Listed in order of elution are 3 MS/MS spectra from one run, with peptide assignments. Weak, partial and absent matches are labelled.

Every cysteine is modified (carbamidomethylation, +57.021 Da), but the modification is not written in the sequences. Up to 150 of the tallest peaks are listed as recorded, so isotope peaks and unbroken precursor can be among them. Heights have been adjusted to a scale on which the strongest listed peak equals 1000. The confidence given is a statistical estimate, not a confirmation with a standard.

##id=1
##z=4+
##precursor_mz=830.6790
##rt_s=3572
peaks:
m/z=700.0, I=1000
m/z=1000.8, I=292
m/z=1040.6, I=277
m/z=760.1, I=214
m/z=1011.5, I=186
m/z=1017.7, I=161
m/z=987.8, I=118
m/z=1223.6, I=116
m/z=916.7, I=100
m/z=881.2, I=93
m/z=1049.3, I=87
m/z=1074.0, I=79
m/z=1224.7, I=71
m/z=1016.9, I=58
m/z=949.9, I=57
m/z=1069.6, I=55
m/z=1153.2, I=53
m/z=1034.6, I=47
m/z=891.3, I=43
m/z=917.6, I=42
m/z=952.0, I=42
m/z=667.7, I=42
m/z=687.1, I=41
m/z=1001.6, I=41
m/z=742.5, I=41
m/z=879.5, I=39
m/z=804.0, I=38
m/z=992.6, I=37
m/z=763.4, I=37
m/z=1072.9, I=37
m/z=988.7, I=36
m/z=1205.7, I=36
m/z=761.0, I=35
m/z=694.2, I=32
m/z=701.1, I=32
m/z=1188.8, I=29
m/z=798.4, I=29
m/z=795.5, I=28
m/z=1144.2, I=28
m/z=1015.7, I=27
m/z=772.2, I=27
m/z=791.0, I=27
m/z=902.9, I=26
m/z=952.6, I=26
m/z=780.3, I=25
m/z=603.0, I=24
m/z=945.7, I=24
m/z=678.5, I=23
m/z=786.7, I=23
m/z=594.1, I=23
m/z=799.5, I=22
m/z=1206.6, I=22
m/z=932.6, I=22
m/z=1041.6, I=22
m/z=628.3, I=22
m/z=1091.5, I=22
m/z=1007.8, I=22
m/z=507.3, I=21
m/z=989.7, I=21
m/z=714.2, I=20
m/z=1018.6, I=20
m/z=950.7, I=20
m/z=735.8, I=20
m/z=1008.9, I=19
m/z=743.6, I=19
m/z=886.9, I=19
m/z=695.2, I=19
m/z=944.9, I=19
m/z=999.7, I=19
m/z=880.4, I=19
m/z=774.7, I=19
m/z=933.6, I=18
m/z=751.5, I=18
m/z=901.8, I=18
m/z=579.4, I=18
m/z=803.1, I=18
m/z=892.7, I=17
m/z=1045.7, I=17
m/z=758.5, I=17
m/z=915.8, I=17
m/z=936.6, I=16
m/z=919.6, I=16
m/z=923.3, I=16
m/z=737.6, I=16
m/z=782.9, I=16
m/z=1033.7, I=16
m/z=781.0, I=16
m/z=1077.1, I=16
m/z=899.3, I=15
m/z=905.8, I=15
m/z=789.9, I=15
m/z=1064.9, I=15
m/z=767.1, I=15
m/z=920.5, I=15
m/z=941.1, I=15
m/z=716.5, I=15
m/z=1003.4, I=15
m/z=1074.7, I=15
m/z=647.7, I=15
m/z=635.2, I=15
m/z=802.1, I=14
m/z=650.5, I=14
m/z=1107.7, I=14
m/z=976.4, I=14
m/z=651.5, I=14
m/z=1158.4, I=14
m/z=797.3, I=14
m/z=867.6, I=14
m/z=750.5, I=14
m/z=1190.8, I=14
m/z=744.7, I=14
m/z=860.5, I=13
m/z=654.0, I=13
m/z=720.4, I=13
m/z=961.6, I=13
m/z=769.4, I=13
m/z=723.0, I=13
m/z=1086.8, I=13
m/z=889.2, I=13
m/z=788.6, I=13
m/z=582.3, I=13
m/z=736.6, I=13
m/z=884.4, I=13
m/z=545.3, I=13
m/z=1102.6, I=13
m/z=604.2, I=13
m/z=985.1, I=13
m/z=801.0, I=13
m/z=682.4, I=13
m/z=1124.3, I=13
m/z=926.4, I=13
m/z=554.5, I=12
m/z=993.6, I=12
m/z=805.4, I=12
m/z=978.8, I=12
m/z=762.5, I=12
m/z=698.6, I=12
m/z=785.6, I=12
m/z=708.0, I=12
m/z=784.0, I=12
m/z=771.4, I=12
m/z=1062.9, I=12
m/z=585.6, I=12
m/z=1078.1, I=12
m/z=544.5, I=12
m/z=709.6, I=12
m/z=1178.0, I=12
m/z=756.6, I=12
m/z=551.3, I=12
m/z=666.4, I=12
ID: NSSAITS[+79.9663]PKGSLPPAALEPQTTVIHNPVDGIK
Confidence: uncertain
Runners-up: NSSAITSPKGS[+79.9663]LPPAALEPQTTVIHNPVDGIK [outside chance]; NSS[+79.9663]AITSPKGSLPPAALEPQTTVIHNPVDGIK [outside chance]; NSSAIT[+79.9663]SPKGSLPPAALEPQTTVIHNPVDGIK [outside chance]
Peaks accounted for (top candidate): 700.0 [y20³⁺]; 1000.8 [y19²⁺]; 760.1 [y14²⁺]; 1011.5 [y29³⁺]; 987.8 [y28³⁺]; 1223.6 [b12]; 916.7 [y17²⁺]; 881.2 [y16²⁺]; 1049.3 [y20²⁺]; 1224.7 [b12 isotope]; 742.5 [y7]; 879.5 [y8]; 992.6 [y9]; 1015.7 [b21-H3PO4²⁺]; 628.3 [y6]; 1091.5 [y10]; 743.6 [y7 isotope]; 880.4 [y8 isotope]; 993.6 [y9 isotope]

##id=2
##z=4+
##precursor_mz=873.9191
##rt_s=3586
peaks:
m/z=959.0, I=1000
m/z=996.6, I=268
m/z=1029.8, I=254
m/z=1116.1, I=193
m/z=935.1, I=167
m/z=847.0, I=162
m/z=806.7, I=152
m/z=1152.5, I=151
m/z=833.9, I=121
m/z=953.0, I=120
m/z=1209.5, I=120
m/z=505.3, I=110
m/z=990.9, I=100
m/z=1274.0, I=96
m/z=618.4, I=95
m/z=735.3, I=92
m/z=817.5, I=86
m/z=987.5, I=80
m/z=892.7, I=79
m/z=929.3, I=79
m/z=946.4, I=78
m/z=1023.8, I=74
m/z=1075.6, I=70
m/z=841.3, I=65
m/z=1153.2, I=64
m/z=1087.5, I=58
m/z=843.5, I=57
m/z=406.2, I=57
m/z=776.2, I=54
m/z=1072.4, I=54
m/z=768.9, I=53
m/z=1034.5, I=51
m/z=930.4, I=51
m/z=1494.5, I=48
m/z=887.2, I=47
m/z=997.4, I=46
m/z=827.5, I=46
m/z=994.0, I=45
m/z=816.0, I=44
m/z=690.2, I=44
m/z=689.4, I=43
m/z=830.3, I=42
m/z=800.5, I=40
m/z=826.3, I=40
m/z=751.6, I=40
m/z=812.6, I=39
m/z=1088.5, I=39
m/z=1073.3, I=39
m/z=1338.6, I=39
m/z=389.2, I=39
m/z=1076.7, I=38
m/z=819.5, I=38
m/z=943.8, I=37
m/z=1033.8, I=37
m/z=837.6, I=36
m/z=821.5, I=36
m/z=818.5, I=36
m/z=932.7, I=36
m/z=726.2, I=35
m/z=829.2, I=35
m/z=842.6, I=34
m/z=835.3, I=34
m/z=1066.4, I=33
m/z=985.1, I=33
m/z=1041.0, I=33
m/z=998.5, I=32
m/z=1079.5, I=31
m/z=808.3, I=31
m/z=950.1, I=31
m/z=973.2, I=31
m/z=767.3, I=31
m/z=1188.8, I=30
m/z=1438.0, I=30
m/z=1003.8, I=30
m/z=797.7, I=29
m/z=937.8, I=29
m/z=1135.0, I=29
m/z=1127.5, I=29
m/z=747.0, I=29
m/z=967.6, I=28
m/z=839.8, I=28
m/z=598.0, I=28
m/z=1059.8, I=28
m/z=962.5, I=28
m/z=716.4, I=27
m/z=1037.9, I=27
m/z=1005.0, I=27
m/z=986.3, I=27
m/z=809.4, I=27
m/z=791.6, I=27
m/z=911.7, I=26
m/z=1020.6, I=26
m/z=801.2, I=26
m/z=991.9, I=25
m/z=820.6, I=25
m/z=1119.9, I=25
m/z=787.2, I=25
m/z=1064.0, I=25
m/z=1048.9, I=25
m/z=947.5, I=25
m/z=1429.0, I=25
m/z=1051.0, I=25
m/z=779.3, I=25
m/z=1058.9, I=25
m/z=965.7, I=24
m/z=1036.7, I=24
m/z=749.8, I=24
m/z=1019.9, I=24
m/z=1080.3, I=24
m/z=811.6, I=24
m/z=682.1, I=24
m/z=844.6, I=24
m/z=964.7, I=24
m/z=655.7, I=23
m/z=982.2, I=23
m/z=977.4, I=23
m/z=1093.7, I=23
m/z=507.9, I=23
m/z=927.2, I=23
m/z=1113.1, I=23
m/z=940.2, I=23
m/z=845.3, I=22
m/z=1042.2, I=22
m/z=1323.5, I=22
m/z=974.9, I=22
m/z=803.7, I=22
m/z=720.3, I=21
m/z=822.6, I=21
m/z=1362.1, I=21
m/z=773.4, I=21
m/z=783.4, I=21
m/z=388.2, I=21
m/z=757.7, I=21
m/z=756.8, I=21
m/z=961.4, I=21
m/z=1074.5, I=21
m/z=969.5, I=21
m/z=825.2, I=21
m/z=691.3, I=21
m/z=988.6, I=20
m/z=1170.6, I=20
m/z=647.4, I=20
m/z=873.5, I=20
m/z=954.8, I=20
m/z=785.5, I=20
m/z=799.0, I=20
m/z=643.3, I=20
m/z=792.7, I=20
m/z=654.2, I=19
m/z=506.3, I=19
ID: ASFFAASDENHRPLSAASNSDQLEEQALVQMK via the M+1 peak
Confidence: favoured
Runners-up: ASFFAASDENHRPLSAASNSDQ[+0.9840]LEEQALVQMK [outside chance]; ASFFAASDENHRPLSAASN[+0.9840]SDQLEEQALVQMK [outside chance]
Peaks accounted for (top candidate): 959.0 [b27³⁺]; 996.6 [b28³⁺]; 1029.8 [b29³⁺]; 1116.1 [b31³⁺]; 935.1 [b26³⁺]; 806.7 [b23³⁺]; 1152.5 [b22²⁺]; 1209.5 [b23²⁺]; 505.3 [y4]; 1274.0 [b24²⁺]; 618.4 [y5]; 817.5 [y7]; 946.4 [y8]; 1075.6 [y9]; 406.2 [y3]; 689.4 [y6]; 1076.7 [y9 isotope]; 818.5 [y7 isotope]; 947.5 [y8 isotope]

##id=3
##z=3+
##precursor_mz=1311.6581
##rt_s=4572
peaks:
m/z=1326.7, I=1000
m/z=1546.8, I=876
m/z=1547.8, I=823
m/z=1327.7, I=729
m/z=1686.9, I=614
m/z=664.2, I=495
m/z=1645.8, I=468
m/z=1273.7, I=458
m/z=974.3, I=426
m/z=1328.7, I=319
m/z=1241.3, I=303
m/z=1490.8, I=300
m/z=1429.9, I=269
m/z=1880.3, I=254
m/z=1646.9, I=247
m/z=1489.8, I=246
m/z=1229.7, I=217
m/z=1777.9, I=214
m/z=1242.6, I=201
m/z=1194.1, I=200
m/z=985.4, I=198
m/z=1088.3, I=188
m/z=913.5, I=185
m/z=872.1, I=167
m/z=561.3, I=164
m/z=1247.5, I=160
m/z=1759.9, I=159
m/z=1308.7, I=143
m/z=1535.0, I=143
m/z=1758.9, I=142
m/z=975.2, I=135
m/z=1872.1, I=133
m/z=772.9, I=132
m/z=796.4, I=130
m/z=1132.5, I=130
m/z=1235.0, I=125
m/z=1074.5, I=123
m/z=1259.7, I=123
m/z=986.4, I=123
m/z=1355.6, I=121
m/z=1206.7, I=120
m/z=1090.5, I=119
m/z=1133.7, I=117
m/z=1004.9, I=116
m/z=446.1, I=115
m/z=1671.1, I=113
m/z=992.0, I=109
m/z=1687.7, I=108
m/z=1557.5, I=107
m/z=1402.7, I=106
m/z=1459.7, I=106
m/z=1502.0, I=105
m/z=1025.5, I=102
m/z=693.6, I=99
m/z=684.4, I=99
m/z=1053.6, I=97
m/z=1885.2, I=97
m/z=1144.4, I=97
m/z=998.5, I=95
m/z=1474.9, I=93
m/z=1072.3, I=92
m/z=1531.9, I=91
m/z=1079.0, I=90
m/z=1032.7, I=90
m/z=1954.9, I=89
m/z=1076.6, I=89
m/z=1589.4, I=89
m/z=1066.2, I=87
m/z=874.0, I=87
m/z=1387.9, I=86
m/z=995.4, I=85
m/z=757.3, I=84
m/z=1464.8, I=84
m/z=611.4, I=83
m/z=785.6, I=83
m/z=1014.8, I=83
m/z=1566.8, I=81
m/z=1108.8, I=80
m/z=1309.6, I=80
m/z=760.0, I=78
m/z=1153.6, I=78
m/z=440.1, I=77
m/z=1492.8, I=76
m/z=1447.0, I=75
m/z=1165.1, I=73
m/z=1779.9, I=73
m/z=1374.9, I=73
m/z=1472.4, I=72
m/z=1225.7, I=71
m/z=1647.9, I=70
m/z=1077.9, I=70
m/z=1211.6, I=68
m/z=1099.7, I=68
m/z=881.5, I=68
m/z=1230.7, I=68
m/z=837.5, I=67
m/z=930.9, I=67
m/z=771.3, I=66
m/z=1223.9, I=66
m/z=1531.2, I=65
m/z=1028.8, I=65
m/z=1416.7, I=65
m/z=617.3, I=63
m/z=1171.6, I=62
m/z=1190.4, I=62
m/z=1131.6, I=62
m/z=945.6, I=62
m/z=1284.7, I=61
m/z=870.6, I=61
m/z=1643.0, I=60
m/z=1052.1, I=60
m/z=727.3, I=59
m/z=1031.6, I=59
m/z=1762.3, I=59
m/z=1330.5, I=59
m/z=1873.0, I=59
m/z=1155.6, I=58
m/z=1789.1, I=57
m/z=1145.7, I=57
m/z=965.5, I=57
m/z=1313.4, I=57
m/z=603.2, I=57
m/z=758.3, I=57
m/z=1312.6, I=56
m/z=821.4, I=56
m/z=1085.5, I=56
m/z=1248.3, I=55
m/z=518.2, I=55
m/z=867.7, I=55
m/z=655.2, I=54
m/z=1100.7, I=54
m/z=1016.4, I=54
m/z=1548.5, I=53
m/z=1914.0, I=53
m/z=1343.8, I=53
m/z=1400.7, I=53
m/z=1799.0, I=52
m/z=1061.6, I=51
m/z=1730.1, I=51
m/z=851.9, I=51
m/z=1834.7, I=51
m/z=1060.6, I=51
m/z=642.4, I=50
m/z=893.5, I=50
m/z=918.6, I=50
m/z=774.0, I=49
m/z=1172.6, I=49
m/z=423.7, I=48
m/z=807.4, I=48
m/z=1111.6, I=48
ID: DPYGKPVDLWACGVILYILLVGYPPFWDEDQHR via the M+1 peak
Confidence: secure
Matched intensity: 43%; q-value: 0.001
Peaks accounted for: 1326.7 [y10]; 1546.8 [y12]; 1547.8 [y12 isotope]; 1327.7 [y10 isotope]; 664.2 [y10²⁺]; 1645.8 [y13]; 974.3 [b17²⁺]; 1646.9 [y13 isotope]; 1489.8 [y11]; 1229.7 [y9]; 1242.6 [b11]; 1194.1 [b21²⁺]; 985.4 [y7]; 561.3 [b5]; 1759.9 [y14 isotope]; 1308.7 [y10-H2O]; 1758.9 [y14]; 1872.1 [y15]; 1132.5 [y8]; 1074.5 [y17²⁺]; 986.4 [y7 isotope]; 1133.7 [y8 isotope]; 1402.7 [b12]; 1459.7 [b13]; 684.4 [y5]; 1144.4 [b20²⁺]; 757.3 [b7]; 1153.6 [b10-H2O]; 1225.7 [b11-NH3]; 1211.6 [y9-H2O]; 1230.7 [y9 isotope]; 1171.6 [b10]; 1873.0 [y15 isotope]; 1400.7 [b25²⁺]; 1172.6 [b10 isotope]

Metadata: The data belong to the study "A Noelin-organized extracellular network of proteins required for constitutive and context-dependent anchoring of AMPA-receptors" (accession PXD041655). The study's record names Mus musculus and Rattus norvegicus. Sample details: method: Orbitrap Elite, nanoLC-MS/MS, CID top-10, positive; genotype: Noelin-1 knockout; treatment: affinity purification with anti-Noelin-1 serum. The peptides come from proteins digested with trypsin. Fragmentation used: CID. The fragment scans are low resolution (about ±0.5 m/z).